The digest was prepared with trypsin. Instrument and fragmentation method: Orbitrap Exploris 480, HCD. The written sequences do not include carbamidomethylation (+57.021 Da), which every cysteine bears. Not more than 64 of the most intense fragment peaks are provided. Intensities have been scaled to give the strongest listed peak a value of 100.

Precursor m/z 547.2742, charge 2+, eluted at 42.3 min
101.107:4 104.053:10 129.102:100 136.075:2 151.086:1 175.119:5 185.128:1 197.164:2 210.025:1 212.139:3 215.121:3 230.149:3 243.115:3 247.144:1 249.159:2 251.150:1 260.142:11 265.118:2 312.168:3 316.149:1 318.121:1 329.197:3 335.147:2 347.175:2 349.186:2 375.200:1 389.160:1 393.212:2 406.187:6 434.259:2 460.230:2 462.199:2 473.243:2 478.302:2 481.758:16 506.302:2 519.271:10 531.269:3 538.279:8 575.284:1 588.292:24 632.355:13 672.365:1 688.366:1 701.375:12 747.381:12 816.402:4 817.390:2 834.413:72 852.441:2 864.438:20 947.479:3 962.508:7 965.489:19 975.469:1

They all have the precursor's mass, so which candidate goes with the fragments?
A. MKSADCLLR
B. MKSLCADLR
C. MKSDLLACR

Which one? C, MKSDLLACR. How many b and y ions match? 8 for A, 8 for B and 14 for C.

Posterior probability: 0.90
Fragment assignments: 101.107 K immonium, 104.053 M immonium, 175.119 y1, 185.128 internal LA, 243.115 b2-NH3, 260.142 b2, 316.149 internal SDL, 318.121 y2-NH3, 335.147 y2, 347.175 b3, 389.160 y3-NH3, 406.187 y3, 462.199 b4, 473.243 y8-NH3²⁺, 481.758 y8²⁺, 519.271 y4, 575.284 b5, 632.355 y5, 688.366 b6, 747.381 y6, 816.402 y7-H2O, 817.390 y7-NH3, 834.413 y7, 962.508 y8
Probable second peptide in the scan: KTYIGAMPGR [z=2] - 230.149 b2, 393.212 b3, 460.230 y4, 531.269 y5, 588.292 y6, 701.375 y7, 864.438 y8, 965.489 y9